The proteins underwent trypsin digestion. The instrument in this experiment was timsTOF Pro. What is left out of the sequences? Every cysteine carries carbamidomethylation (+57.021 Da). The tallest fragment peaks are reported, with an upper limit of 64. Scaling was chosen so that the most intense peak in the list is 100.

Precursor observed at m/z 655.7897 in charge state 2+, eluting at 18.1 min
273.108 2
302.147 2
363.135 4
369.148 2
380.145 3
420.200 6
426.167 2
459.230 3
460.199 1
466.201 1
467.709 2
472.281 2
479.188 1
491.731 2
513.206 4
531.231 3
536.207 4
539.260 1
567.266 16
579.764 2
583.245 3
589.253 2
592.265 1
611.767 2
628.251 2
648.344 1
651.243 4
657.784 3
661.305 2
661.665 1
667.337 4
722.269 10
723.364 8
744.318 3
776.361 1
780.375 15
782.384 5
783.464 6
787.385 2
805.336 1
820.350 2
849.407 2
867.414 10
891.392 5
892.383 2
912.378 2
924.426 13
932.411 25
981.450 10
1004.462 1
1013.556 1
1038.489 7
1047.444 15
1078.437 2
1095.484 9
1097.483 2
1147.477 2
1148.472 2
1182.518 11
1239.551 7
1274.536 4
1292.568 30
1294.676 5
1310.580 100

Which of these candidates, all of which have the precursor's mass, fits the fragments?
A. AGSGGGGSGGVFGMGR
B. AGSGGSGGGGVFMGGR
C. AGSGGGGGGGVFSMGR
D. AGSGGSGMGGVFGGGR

AGSGGGGSGGVFGMGR, choice A. Totals of matched b and y ions: 13 for A, 11 for B, 7 for C and 5 for D.

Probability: 0.99
Fragment annotation:
369.148: b6-18
420.200: y4
426.167: b7-18
513.206: b8-18
567.266: y5
583.245: y14-17(2+)
611.767: y15-17(2+)
723.364: y7
744.318: b11
780.375: y8
849.407: y9-18
867.414: y9
891.392: b12
924.426: y10
981.450: y11
1038.489: y12
1095.484: y13
1182.518: y14
1239.551: y15
1310.580: prec
Probable co-eluting peptide: YTDPLADGDGCK, 2+, precursor 656.27. Ions: b3 380.145, y4 479.188, y5 536.207, y7 722.269, y9 932.411